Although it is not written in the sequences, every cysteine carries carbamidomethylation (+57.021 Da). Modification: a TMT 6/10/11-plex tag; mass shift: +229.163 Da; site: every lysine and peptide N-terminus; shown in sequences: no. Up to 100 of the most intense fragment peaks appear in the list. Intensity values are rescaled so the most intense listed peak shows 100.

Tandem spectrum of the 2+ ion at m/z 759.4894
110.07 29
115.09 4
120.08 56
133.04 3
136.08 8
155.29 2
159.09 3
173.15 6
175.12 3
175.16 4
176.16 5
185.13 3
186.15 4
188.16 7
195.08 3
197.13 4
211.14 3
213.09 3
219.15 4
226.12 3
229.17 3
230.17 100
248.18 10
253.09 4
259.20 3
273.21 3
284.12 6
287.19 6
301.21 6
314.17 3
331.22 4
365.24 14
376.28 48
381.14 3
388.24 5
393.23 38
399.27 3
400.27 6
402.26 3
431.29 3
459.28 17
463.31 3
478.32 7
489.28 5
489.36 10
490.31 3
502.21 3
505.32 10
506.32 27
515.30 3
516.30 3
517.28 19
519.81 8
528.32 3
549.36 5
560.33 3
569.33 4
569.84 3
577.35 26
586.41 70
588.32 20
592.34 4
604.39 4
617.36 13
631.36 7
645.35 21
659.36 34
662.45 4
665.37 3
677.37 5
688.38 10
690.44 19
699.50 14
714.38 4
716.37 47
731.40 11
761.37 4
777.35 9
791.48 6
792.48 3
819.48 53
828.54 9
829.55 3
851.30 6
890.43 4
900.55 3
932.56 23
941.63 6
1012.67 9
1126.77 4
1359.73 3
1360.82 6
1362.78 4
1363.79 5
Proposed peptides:
* YIALEIPLK - 0.99
Mods: only the fixed ones
Precursor error: +0.5 ppm
Explained intensity: 48%
Protein: Reelin (RELN, P78509)
Neutral mass: 1516.964 Da
Order taken from the database: none
Fragment matches: 136.08 Imm-Y, 230.17 cleaved tag, 314.17 internal ALE, 365.24 a1, 376.28 y1, 393.23 b1, 478.32 a2, 489.36 y2, 506.32 b2, 549.36 a3, 577.35 b3, 586.41 y3, 690.44 b4, 699.50 y4, 791.48 a5, 819.48 b5, 828.54 y5, 932.56 b6, 941.63 y6, 1012.67 y7

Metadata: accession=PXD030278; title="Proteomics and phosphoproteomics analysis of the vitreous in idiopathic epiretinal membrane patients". Derived from Homo sapiens. Sample details: material: vitreous humor. Protease for the digest: trypsin. Tandem mass spectra were obtained on Orbitrap Exploris 480 by means of HCD fragmentation.